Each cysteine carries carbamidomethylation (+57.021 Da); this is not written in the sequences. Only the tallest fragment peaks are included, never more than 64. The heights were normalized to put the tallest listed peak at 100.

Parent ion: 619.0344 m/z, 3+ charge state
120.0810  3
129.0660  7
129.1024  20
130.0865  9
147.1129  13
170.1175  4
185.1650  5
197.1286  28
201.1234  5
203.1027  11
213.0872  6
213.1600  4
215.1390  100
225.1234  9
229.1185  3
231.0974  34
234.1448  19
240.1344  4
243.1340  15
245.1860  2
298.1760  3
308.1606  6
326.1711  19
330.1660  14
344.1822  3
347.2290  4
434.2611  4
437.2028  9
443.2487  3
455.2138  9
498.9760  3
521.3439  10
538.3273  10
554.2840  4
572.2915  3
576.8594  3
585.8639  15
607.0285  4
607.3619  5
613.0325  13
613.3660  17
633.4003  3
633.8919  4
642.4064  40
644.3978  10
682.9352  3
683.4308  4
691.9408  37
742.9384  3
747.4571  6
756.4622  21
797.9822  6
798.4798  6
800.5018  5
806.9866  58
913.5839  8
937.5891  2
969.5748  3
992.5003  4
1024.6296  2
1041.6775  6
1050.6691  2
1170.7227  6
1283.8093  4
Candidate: EITEVLEKLRPLSLSK
Match probability: 0.99
Other candidates: none found
Mods: none
Calculated monoisotopic mass: 1854.0826 Da
Share of listed intensity explained: 87%
Measured neutral mass: 1854.081 Da
Interpreted peaks:
129.1024  y1-H2O
130.0865  y1-NH3
147.1129  y1
185.1650  int. VL-CO
201.1234  int. LS
203.1027  int. TE-CO
213.0872  int. TE-H2O
213.1600  int. VL
215.1390  a2
225.1234  b2-H2O
229.1185  int. EV
231.0974  int. TE
234.1448  y2
243.1340  b2
298.1760  int. PLS
326.1711  b3-H2O
330.1660  int. TEV
344.1822  b3
347.2290  y3
434.2611  y4
443.2487  int. ITEV
455.2138  b4-H2O
521.3439  y9++
538.3273  y14+++
554.2840  b5-H2O
572.2915  b5
576.8594  y10-H2O++
585.8639  y10++
613.0325  p-H2O+++
613.3660  p-NH3+++
633.4003  y11-H2O++
633.8919  y11-NH3++
642.4064  y11++
644.3978  y6
682.9352  y12-H2O++
683.4308  y12-NH3++
691.9408  y12++
747.4571  y13-H2O++
756.4622  y13++
797.9822  y14-H2O++
798.4798  y14-NH3++
800.5018  y7
806.9866  y14++
913.5839  y8
1041.6775  y9
1170.7227  y10
1283.8093  y11

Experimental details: Ions fragmented via HCD. The peptides are synthetic standards.